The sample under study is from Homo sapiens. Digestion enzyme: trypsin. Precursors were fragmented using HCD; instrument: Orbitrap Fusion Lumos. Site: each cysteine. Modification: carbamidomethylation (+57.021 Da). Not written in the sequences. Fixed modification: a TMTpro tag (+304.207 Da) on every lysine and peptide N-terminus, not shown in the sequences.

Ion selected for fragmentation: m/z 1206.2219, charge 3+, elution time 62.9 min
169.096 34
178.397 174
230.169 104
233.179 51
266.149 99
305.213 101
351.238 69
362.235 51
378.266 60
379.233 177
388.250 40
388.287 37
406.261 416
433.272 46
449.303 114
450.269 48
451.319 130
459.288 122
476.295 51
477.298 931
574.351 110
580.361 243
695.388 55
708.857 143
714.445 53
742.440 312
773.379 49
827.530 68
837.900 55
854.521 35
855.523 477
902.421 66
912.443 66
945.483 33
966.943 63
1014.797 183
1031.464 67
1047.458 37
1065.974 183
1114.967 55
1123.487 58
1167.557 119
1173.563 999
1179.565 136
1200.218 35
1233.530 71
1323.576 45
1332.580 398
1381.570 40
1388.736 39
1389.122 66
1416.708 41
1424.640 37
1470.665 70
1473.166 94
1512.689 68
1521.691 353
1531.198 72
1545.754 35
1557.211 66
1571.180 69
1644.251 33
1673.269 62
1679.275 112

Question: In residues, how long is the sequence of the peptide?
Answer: A total of 26 residues.

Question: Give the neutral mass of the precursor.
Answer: The calculation (m/z − 1.00728) × 3 returns 3615.644 Da.

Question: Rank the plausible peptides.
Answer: TAPPALPTGYDS[Phospho]EEEEESRPMSYDEK [99%]

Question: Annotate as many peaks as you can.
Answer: 451.319 (y1), 580.361 (y2), 695.388 (y3), 945.483 (y5), 1416.708 (y9), 708.857 (y9 2+), 1545.754 (y10), 773.379 (y10 2+), 837.900 (y11 2+), 902.421 (y12 2+), 966.943 (y13 2+), 1031.464 (y14 2+), 1114.967 (y15 2+), 1381.570 (y20 2+), 1047.458 (y24 3+), 406.261 (b1), 477.298 (b2), 574.351 (b3), 742.440 (b5), 855.523 (b6), 1388.736 (b11), 1065.974 (y15-H3PO4 2+), 1123.487 (y16-H3PO4 2+), 1233.530 (y18-H3PO4 2+), 1332.580 (y20-H3PO4 2+), 1389.122 (y21-H3PO4 2+), 1424.640 (y22-H3PO4 2+), 1473.166 (y23-H3PO4 2+), 1521.691 (y24-H3PO4 2+), 1557.211 (y25-H3PO4 2+), 459.288 (b2-H2O), 378.266 (a1), 449.303 (a2), 714.445 (a5), 827.530 (a6), 1200.218 (p-H2O 3+), 169.096 (internal AP), 266.149 (internal APP), 379.233 (internal PPAL), 305.213 (intact tag)